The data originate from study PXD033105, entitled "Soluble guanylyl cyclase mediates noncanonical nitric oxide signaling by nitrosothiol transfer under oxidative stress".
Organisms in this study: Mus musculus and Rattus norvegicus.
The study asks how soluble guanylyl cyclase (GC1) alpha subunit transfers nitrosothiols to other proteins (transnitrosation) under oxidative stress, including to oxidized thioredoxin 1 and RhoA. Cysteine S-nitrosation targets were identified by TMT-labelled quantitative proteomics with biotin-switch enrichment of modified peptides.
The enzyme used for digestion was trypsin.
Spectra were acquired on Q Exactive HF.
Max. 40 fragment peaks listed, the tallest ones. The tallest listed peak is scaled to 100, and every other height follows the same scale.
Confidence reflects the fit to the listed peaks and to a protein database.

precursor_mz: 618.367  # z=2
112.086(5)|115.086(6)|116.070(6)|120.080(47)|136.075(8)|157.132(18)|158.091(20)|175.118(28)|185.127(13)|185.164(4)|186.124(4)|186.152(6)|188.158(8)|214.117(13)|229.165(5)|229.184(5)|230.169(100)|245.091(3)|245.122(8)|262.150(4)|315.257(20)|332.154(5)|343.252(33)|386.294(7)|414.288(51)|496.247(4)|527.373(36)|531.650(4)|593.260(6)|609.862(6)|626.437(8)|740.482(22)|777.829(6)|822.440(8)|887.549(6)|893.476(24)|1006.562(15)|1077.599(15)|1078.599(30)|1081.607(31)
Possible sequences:
* [+229.1629]-LALVNFSSR (almost certain, 99%)
Modified residues: a TMT 6/10/11-plex tag on the N-terminus | Explained intensity: 76% | Cleavages seen: 8 of 8 | Precursor neutral mass: 1234.719 Da | Order not fixed by the main ion series: none
Fragment assignments: imm(R-NH3) 112.09, imm(F) 120.08, int(AL-CO) 157.13, y1-NH3 158.09, y1 175.12, int(AL) 185.13, int(VN-CO) 186.12, int(VN) 214.12, whole tag 230.17, y2-NH3 245.12, y2 262.15, a1 315.26, y3-NH3 332.15, b1 343.25, a2 386.29, b2 414.29, y4 496.25, b3 527.37, y5-NH3 593.26, b4 626.44, b5 740.48, y7 822.44, b6 887.55, y8 893.48